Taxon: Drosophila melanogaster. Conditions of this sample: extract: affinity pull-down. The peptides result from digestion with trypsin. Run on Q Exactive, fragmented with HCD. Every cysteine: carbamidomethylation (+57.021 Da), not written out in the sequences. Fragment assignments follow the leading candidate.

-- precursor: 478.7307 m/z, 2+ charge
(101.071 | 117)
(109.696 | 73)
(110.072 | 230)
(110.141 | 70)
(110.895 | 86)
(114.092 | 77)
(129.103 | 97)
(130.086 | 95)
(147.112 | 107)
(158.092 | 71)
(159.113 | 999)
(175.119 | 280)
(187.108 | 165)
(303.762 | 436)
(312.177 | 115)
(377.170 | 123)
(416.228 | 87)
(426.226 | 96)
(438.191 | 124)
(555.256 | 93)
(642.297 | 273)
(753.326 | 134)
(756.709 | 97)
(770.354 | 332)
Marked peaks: 175.119 y1, 312.177 y2, 426.226 y3, 555.256 y4, 642.297 y5, 770.354 y6, 187.108 b2, 158.092 y1-NH3, 753.326 y6-NH3, 377.170 y6-NH3++, 159.113 a2, 101.071 imm(Q), 110.072 imm(H)
Matches:
  SVQSENHR (0.99)
Matched intensity: 69% | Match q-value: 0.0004